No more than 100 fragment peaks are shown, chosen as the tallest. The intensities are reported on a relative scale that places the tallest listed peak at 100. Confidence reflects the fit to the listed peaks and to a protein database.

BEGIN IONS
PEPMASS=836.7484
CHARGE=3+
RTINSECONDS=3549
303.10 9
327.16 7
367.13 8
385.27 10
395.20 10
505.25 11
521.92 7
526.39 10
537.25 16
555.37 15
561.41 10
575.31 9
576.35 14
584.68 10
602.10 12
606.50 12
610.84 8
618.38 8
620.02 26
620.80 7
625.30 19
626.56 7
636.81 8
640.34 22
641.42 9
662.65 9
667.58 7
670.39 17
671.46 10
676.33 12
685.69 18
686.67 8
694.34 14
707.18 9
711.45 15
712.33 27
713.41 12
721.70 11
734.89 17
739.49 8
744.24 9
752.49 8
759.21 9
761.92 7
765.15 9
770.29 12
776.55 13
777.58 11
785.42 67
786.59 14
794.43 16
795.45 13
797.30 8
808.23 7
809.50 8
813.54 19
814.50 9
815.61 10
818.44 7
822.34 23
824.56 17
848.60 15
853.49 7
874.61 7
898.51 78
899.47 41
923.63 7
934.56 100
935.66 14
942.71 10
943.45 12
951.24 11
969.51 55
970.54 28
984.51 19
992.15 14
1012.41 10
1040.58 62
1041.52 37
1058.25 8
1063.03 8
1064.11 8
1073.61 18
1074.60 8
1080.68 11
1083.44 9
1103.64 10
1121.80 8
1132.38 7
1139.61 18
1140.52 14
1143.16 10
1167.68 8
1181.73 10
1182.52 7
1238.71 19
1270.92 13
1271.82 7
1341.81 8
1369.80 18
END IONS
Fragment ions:
  555.37 y5
  670.39 y6 +D
  785.42 y7 +D
  898.51 y8 +L
  969.51 y9 +A
  1040.58 y10 +A
  1139.61 y11 +V
  1341.81 y13 +AM
  707.18 y14++ +A
  848.60 y17++ +PVS
  942.71 y19++ +ST
  992.15 y20++ +V
  395.20 b4
  526.39 b5 +M
  625.30 b6 +V
  712.33 b7 +S
  813.54 b8 +T
  1167.68 b12
  1238.71 b13 +A
  620.02 b13++
  1369.80 b14 +M
  685.69 b14++
  734.89 b15++ +V
  1132.38 b23++
  1181.73 b24++ +V
  853.49 b18-H2O++
  713.41 b7 13C
  786.59 y7 13C
  814.50 b8 13C
  899.47 y8 13C
  970.54 y9 13C
  1041.52 y10 13C
  1140.52 y11 13C
Putative peptide: HSGLMVSTPVSAAMVAALDDDGHVK
Reliability: almost certain
Modifications: none
Monoisotopic mass: 2507.2148 Da
Precursor mass error: +3.4 ppm
Cleavages seen: 17 of 24
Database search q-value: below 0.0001
From protein: Aminotransferase (L860_08085, A0A9X5R2K0)
Protein's organism: Cutibacterium granulosum
Residues whose order the peaks leave open: H1-L4, P9-S11, D21-H23

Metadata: Species sampled: Cutibacterium granulosum DSM 20700. Cleavage enzyme: trypsin. Tandem mass spectra were obtained on Orbitrap Fusion Lumos by means of CID fragmentation. Low-resolution MS/MS; allow 0.5 m/z on fragment masses.